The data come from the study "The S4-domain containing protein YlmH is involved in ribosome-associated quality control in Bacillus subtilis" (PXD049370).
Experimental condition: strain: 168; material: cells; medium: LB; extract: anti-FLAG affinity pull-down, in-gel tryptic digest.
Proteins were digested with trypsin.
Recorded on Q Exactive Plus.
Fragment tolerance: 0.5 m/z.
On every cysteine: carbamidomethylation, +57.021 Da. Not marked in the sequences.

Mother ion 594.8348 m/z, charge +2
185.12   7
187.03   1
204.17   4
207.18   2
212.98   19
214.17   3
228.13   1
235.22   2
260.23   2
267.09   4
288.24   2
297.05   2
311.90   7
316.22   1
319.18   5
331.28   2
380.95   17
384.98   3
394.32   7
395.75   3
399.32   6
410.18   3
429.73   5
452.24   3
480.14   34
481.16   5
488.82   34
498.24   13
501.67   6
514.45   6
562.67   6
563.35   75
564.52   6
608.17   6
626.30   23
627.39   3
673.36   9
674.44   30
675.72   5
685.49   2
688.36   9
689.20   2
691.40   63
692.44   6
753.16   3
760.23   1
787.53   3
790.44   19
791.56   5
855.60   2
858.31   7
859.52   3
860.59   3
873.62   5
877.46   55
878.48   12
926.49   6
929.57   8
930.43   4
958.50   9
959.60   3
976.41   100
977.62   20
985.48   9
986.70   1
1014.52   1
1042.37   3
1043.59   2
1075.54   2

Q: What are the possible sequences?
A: IVVSVQPFDGK
Match probability: 99%

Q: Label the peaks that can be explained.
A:
185.12	a2
204.17	y2
212.98	b2
319.18	y3
380.95	b4-H2O
395.75	y7 2+
399.32	b4
480.14	b5-H2O or y9-H2O 2+
488.82	y9 2+
498.24	b5
563.35	y5
564.52	y5 iso1
608.17	b6-H2O
626.30	b6
627.39	b6 iso1
673.36	y6-H2O
691.40	y6
692.44	y6 iso1
790.44	y7
791.56	y7 iso1
877.46	y8
878.48	y8 iso1
958.50	y9-H2O
959.60	y9-H2O iso1
976.41	y9
985.48	b9
1042.37	b10
1075.54	y10

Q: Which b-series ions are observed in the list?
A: b2, b4, b5, b6, b9 and b10.

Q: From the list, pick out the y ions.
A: y2, y3, y5, y6, y7, y8, y9 and y10.

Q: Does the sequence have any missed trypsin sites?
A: No, none.